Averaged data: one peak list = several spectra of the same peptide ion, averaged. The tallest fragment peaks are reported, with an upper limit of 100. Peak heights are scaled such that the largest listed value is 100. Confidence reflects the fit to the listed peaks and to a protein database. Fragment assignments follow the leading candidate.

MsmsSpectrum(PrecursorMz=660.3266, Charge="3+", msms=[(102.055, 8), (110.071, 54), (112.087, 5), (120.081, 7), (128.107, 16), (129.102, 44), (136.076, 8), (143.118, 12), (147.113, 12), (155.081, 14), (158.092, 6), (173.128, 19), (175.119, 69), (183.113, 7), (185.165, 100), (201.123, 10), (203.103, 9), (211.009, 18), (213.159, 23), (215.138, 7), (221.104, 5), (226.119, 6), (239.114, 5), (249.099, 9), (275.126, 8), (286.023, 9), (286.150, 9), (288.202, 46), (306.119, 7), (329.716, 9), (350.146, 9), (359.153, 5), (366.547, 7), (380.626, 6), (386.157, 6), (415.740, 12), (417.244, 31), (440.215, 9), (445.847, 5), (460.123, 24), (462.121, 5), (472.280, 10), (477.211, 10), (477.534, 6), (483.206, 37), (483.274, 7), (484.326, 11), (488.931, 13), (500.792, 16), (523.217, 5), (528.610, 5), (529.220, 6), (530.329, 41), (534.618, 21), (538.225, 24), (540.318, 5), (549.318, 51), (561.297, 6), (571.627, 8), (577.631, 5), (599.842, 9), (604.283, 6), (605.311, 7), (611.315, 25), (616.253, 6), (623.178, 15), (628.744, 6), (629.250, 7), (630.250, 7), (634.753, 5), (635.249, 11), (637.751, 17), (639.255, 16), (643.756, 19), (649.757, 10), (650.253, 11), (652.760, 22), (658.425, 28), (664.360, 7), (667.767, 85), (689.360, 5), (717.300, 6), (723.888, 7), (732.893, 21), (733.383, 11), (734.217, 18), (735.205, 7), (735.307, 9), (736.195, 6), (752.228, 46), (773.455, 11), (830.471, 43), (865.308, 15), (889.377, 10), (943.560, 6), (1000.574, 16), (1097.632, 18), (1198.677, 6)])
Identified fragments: 102.055 (Imm-E) | 110.071 (Imm-H) | 112.087 (Imm-R-NH3) | 158.092 (y1-NH3+) | 175.119 (y1+) | 288.202 (y2+) | 329.716 (y5++) | 415.740 (y7++) | 417.244 (y3+) | 440.215 (internal PGLGD) | 472.280 (y8++) | 500.792 (y9++) | 530.329 (y4+) | 534.618 (y14+++) | 540.318 (y10-H2O++) | 549.318 (y10++) | 577.631 (y15+++) | 599.842 (y11++) | 611.315 (y16+++) | 658.425 (y5+) | 664.360 (y12++) | 717.300 (b6-CH4SO+) | 723.888 (y13-H2O++) | 732.893 (y13++) | 733.383 (y13++ isotope) | 773.455 (y6+) | 830.471 (y7+) | 943.560 (y8+) | 1000.574 (y9+) | 1097.632 (y10+) | 1198.677 (y11+)
Putative IDs:
1. M[Oxidation]TEHHETPGLGDKIELR, 0.95
Molecular formula: C83H135N25O29S | Explained intensity: 40% | Bonds covered: 16 of 16

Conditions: Sample from Escherichia coli. Method used for fragmentation: HCD.